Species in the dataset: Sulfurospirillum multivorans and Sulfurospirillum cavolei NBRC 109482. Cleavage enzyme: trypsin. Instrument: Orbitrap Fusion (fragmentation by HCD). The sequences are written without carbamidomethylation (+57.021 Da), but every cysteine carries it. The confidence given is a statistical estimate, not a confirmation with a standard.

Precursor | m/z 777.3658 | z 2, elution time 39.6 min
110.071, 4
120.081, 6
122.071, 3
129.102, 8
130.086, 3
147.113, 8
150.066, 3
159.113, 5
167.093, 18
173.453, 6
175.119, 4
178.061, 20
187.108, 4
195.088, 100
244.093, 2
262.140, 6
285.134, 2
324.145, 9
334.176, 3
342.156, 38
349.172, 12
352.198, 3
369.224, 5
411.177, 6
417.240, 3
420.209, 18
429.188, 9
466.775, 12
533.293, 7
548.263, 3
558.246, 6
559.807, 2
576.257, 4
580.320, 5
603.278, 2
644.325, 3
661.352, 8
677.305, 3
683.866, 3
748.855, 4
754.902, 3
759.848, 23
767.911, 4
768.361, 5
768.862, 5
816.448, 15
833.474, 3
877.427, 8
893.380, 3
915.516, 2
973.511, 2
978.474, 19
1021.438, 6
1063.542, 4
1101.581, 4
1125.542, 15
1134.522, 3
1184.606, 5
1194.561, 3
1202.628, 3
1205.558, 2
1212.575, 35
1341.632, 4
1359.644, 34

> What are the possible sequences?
{"GHFSFTTDQIASDK": 0.99}

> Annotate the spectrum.
147.11: y1, 262.14: y2, 349.17: y3, 420.21: y4, 533.29: y5, 661.35: y6, 877.43: y8, 978.47: y9, 1125.54: y10, 1212.58: y11, 1359.64: y12, 748.86: y13²⁺, 195.09: b2, 342.16: b3, 429.19: b4, 576.26: b5, 677.31: b6, 893.38: b8, 1021.44: b9, 1134.52: b10, 1205.56: b11, 603.28: b11²⁺, 129.10: y1-H2O, 130.09: y1-NH3, 644.33: y6-NH3, 1194.56: y11-H2O, 1341.63: y12-H2O, 324.15: b3-H2O, 411.18: b4-H2O, 558.25: b5-H2O, 167.09: a2, 548.26: a5, 768.36: parent-H2O²⁺, 244.09: int DQ, 285.13: int HF, 110.07: imm. H, 120.08: imm. F, 768.86: parent-H2O²⁺ 13C

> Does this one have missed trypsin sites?
No site was missed.

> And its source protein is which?
3-phosphoshikimate 1-carboxyvinyltransferase (aroA, A0AA86AKS6, Sulfurospirillum multivorans), residues 10 to 23.